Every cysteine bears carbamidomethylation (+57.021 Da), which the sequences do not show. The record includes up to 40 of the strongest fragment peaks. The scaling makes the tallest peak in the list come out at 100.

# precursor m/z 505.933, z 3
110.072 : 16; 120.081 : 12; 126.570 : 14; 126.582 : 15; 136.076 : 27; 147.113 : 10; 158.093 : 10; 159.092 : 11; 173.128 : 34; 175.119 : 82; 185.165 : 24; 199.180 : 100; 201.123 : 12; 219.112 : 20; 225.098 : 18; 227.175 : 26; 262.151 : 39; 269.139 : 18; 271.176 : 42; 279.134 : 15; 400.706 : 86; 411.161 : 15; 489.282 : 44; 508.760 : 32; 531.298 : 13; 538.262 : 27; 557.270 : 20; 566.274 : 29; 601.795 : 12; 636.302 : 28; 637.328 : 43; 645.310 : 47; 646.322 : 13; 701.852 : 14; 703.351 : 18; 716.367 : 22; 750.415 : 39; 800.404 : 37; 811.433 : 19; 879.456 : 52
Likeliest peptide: LLSAN(+0.98)HEIVFESR - high, 99%
Modified residues: deamidation on N5
Formula: C67H106N18O22
Protein match: Apolipophorin (PSYICH_LOCUS3168, A0A9P0CET2)
Measured neutral mass: 1514.777 Da
Assignments: 175.119: y1; 262.151: y2; 538.262: y4; 750.415: y6; 508.760: y8(2+); 566.274: y9(2+); 601.795: y10(2+); 645.310: y11(2+); 701.852: y12(2+); 227.175: b2; 637.328: b6; 879.456: b8; 158.093: y1-NH3; 557.270: y9-H2O(2+); 636.302: y11-H2O(2+); 199.180: a2; 173.128: internal LS-CO; 201.123: internal LS; 411.161: internal SAN(+0.98)H; 110.072: imm H; 120.081: imm F

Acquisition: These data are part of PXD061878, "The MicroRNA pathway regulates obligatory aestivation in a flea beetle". Sampled organism(s): Psylliodes chrysocephalus. Conditions of this sample: material: whole body, adult females (pool of 4). Proteins were cut into peptides with trypsin. Fragmentation: HCD; instrument: Q Exactive.